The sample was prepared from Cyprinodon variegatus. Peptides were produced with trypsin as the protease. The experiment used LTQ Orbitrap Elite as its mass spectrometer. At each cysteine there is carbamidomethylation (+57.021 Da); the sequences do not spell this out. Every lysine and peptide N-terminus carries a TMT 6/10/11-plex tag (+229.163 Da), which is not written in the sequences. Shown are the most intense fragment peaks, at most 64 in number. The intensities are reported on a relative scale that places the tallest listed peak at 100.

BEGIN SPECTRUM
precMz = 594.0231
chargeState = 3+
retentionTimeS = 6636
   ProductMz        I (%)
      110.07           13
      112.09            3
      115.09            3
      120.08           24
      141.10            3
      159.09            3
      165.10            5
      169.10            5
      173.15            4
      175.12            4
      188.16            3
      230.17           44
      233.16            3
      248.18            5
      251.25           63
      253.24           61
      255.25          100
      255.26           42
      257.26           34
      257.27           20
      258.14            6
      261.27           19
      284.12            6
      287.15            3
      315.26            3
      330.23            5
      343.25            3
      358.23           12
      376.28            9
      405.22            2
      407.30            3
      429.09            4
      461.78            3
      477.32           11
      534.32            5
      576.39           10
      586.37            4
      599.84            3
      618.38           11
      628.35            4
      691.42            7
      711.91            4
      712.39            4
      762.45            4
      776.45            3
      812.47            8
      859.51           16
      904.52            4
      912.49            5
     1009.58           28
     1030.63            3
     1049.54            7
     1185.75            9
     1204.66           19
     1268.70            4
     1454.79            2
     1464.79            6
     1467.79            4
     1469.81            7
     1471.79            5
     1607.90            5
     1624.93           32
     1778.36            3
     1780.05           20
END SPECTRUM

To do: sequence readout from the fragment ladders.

Precursor m/z 594.0231 at 3+ works out to 1779.047 Da neutral mass.

y ions, from the C-terminus, starting at water plus a proton (19.018):
y1 376.28: +357.26 = K(+229.16)
y2 477.32: +101.04 = T
y3 576.39: +99.07 = V
y4 691.42: +115.03 = D
y5 762.45: +71.03 = A
y6 859.51: +97.06 = P
Step from the last y ion to MH+: 920.54 = residues left unassigned

For the b series, read from the N-terminus and start from a proton (1.007):
b1 358.23: +357.22 = Q with the terminal +229.16
b3 618.38: +260.15 = a gap that could be F + L/I
b ion 1204.66: +586.28 = residues left unassigned
Remaining mass between the last b ion and MH+ - H2O: 557.38 = residues left unassigned

The complement of y 859.51 lies 303.17 from b 618.38: a gap that could be F + R

Reading, N- to C-terminus: Q<260.15><303.17>PADVTK (unresolved stretches are given as masses).

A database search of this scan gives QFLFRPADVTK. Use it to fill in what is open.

- FL: calculated 260.152, observed 260.15
- FR: calculated 303.170, observed 303.17
Total: 1779.045 Da calculated, 1779.047 Da from the precursor.

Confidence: 0.99
Peak annotations: [(376.28, "y1"), (477.32, "y2"), (576.39, "y3"), (691.42, "y4"), (762.45, "y5"), (859.51, "y6"), (358.23, "b1"), (618.38, "b3"), (1204.66, "b8"), (904.52, "b5-NH3"), (330.23, "a1"), (1780.05, "parent"), (112.09, "imm R-NH3"), (120.08, "imm F"), (230.17, "whole tag")]